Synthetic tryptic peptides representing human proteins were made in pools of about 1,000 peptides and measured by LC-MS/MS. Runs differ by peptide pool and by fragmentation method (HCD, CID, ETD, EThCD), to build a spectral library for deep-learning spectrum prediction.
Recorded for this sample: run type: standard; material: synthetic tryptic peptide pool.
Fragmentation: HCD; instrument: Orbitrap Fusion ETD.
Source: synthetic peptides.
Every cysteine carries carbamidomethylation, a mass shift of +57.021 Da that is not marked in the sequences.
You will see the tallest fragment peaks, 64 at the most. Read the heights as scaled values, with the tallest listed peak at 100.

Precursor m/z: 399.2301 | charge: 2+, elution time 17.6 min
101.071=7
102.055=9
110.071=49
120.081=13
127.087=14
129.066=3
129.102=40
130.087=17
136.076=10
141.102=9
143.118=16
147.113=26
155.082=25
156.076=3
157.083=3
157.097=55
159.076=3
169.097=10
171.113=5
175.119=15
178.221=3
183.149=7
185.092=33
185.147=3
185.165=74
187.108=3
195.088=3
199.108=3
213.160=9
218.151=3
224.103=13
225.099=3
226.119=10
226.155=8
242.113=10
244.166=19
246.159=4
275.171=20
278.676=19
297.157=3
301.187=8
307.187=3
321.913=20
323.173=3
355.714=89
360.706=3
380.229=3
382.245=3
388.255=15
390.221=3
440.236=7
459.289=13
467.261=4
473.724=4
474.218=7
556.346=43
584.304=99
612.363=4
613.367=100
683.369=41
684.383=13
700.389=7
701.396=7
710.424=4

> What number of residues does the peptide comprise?
Residues: 9.

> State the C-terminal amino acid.
It is lysine (K).

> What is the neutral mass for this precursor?
By the relation M = (m/z − 1.00728) × 2, M is 796.446 Da.

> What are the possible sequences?
SPGPALGAK, probability 0.99

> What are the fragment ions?
101.071	internal GA-CO
127.087	internal PG-CO
129.066	internal GA
129.102	y1-H2O
130.087	y1-NH3
141.102	internal PA-CO
143.118	internal LG-CO
147.113	y1
155.082	internal PG
157.097	a2
169.097	internal PA
171.113	internal LG
185.092	b2
218.151	y2
224.103	b3-H2O
226.119	internal GPA
242.113	b3
275.171	y3
278.676	y6²⁺
307.187	y7²⁺
323.173	internal PGPA
355.714	y8²⁺
388.255	y4
390.221	precursor-H2O²⁺
459.289	y5
556.346	y6
613.367	y7
710.424	y8

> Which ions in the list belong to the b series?
b2 and b3.

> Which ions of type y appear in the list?
y1, y2, y3, y4, y5, y6, y7 and y8.